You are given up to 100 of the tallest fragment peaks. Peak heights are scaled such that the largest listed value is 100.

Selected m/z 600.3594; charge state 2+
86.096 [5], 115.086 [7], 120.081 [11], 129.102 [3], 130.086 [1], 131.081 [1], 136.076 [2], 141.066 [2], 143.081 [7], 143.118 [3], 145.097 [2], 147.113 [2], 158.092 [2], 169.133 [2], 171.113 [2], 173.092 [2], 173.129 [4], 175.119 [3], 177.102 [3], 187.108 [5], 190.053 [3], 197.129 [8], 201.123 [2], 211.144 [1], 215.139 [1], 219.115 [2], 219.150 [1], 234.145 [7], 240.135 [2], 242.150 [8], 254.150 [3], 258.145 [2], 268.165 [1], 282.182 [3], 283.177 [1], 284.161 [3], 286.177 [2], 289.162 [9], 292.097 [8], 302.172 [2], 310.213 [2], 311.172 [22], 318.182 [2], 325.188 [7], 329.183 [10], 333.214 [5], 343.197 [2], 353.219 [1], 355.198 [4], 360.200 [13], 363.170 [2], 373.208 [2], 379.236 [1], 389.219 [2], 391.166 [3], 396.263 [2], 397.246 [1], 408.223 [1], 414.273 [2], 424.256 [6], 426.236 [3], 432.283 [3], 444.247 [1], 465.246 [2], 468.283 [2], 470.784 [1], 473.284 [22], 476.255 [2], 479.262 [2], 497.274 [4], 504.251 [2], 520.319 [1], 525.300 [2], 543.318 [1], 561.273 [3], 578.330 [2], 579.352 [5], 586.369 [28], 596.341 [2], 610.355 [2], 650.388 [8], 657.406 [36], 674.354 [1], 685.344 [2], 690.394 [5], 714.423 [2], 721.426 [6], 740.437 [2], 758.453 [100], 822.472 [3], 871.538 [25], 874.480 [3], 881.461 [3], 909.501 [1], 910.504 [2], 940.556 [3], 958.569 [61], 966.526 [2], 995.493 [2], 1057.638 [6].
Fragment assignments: 175.119 -> y1, 289.162 -> y3, 360.200 -> y4, 473.284 -> y5, 586.369 -> y6, 657.406 -> y7, 758.453 -> y8, 871.538 -> y9, 958.569 -> y10, 1057.638 -> y11, 143.081 -> b2, 242.150 -> b3, 329.183 -> b4, 543.318 -> b6, 158.092 -> y1-NH3, 740.437 -> y8-H2O, 940.556 -> y10-H2O, 470.784 -> y10-H2O++, 520.319 -> y11-H2O++, 311.172 -> b4-H2O, 424.256 -> b5-H2O, 525.300 -> b6-H2O, 596.341 -> b7-H2O, 115.086 -> a2, 143.118 -> int AV-CO, 145.097 -> int TA-CO, 171.113 -> int AV, 173.092 -> int TA, 173.129 -> int SI-CO, 187.108 -> int VS, 197.129 -> int IT-H2O, 201.123 -> int SI, 215.139 -> int IT, 240.135 -> int AVS-H2O, 258.145 -> int AVS, 268.165 -> int ITA-H2O, 284.161 -> int SIT-H2O, 286.177 -> int ITA, 302.172 -> int SIT, 373.208 -> int SITA, 86.096 -> imm. L/I
Match: AAVSITAIIAGGR
Probability correct: 0.99
Modified residues: none | Formula: C52H94N16O16 | Calculated monoisotopic mass: 1198.7034 Da | Error: +0.7 ppm | Explained intensity: 72% | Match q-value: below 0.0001 | Protein: K(+) efflux antiporter 2 (KIW84_045189, A0A9D4XHX9) | Protein positions: 765-777 | Protein's organism: Pisum sativum | Observed mass: 1198.704 Da | Residues whose order the peaks leave open: none

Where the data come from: Sampled organism(s): Lathyrus oleraceus. Recorded for this sample: material: chloroplast membrane fraction; extract: sucrose gradient membrane fraction, in-gel tryptic digest. The peptides result from digestion with trypsin. Run on Orbitrap Eclipse.